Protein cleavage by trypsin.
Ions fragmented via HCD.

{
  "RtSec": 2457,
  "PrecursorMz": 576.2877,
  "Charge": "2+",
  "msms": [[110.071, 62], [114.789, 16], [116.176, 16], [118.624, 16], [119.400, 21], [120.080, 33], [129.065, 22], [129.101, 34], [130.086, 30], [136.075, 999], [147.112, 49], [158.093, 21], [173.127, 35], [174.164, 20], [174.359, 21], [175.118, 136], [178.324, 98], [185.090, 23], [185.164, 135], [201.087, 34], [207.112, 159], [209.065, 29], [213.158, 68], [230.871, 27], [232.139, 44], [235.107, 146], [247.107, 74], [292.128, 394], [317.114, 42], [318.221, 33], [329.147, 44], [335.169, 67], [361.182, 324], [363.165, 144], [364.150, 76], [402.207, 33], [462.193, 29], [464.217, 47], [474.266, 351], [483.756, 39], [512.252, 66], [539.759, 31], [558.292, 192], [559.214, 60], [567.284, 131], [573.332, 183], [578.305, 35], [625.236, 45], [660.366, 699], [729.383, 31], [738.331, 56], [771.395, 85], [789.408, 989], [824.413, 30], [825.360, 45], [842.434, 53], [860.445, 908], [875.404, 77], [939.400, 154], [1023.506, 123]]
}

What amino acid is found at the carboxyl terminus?
Arginine (R)

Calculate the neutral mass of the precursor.
1150.561 Da, from (m/z − 1.00728) × 2.

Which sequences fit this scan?
GAYAESVLGER (0.99)

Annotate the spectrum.
- 129.065: b2
- 136.075: immonium Y
- 158.093: y1-NH3
- 175.118: y1
- 185.164: int(VL-CO)
- 201.087: int(AE)
- 207.112: int(AY-CO)
- 213.158: int(VL)
- 235.107: int(AY)
- 292.128: b3
- 335.169: a4
- 361.182: y3
- 363.165: b4
- 364.150: int(YAE)
- 474.266: y4
- 512.252: y9²⁺
- 567.284: precursor-H2O²⁺
- 573.332: y5
- 660.366: y6
- 771.395: y7-H2O
- 789.408: y7
- 842.434: y8-H2O
- 860.445: y8
- 1023.506: y9

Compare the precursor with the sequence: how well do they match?
m/z (calc) = 576.2882; error = -0.9 ppm.

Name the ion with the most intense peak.
The peak at m/z 136.075 comes from immonium Y, that is, the immonium ion of tyrosine.

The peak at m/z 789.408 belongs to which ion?
At m/z 789.408 the ion is y7, which denotes the last 7 residues (ESVLGER), charge 1+.

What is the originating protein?
ATP-dependent DNA helicase (FGENESH: predicted gene_3.377, A0A0K3CBZ4, Rhodotorula toruloides), residues 457 to 467 (other genes whose proteins hold it: 2).